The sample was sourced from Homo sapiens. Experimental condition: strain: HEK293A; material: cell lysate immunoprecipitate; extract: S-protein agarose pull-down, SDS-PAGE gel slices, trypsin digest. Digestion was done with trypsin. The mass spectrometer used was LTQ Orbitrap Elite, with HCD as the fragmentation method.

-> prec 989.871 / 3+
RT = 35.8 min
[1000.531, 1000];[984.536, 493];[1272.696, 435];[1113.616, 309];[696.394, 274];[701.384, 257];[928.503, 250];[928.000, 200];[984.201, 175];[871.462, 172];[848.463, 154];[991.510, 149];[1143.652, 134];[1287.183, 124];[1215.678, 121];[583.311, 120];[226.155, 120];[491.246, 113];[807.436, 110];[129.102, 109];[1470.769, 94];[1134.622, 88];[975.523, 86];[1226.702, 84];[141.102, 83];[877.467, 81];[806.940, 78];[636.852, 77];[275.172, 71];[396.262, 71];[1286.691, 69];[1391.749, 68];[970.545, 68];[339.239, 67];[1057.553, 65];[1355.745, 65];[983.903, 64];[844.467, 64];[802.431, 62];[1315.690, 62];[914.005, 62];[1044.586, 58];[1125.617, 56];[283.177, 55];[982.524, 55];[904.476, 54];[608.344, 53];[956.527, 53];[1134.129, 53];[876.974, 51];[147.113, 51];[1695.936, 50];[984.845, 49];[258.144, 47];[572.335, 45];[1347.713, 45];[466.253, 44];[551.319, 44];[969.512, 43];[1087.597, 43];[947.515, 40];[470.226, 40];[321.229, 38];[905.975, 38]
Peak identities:
* 147.113 = y1 +K
* 275.172 = y2 +Q
* 491.246 = y4 +SE
* 701.384 = y6 +PI
* 802.431 = y7 +T
* 1000.531 = y9 +PT
* 1113.616 = y10 +L
* 1226.702 = y11 +I
* 1355.745 = y12 +E
* 1470.769 = y13 +D
* 848.463 = y15++ +PK
* 226.155 = b2 +KP
* 339.239 = b3 +L
* 551.319 = b5 +PD
* 844.467 = b7 +H[+57.0215]V
* 466.253 = b8++ +S
* 1044.586 = b9 +I
* 1143.652 = b10 +V
* 572.335 = b10++
* 1272.696 = b11 +E
* 636.852 = b11++
* 806.940 = b14++ +PKD
* 871.462 = b15++ +E
* 928.000 = b16++ +I
* 984.536 = b17++ +L
* 1134.129 = b20++ +PTT
* 129.102 = y1-H2O
* 258.144 = y2-NH3
* 982.524 = y9-H2O
* 904.476 = y16-NH3++
* 321.229 = b3-H2O
* 984.201 = precursor-NH3+++
* 470.226 = int(EPKD)
* 583.311 = int(PKDEI)
* 696.394 = int(PKDEIL)
* 807.436 = b14++ isotope
* 928.503 = b16++ isotope
* 1134.622 = b20++ isotope
Ranking:
1) KPLPDH[+57.0215]VSIVEPKDEILPTTPISEQK - 0.35
2) K[+57.0215]PLPDHVSIVEPKDEILPTTPISEQK - 0.30
3) [+57.0215]-KPLPDHVSIVEPKDEILPTTPISEQK - 0.10
4) none of these - 0.25
Localization is not certain.
Neutral mass: 2966.591 Da